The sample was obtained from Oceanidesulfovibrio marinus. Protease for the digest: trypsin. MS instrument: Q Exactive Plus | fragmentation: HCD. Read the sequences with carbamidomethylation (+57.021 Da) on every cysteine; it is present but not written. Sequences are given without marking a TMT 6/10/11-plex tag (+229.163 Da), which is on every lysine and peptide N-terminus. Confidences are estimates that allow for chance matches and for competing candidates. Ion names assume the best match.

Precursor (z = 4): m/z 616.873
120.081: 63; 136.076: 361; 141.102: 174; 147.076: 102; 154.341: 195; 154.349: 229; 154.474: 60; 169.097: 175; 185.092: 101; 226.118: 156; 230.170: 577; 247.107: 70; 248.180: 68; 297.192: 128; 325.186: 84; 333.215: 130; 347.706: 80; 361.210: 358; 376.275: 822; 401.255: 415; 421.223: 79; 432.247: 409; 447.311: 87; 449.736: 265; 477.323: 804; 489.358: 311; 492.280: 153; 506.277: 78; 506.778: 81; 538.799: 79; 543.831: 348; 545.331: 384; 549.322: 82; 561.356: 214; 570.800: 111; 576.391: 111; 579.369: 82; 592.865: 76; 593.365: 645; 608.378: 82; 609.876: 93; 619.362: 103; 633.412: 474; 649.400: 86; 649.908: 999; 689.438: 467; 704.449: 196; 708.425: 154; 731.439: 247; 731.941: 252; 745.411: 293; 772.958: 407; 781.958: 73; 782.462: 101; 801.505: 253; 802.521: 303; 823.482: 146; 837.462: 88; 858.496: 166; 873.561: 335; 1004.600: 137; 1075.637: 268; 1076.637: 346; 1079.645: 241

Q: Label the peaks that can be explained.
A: 649.908 b7 2+, 376.275 y1, 477.323 y2, 593.365 b6 2+, 230.170 intact tag, 633.412 y4, 401.255 y6 2+, 772.958 b9-H2O 2+, 136.076 imm(Y), 543.831 b5 2+, 801.505 y6, 731.941 b8 2+ M+1, 731.439 b8 2+, 704.449 y5, 169.097 PA internal, 141.102 PA-CO internal, 226.118 PAG internal, 823.482 b10-H2O 2+, 576.391 y3, 782.462 b9 2+ M+1, 325.186 PAGV internal, 781.958 b9 2+

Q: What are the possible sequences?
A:
1. KIEQEVLYTTPAGVTK - 99%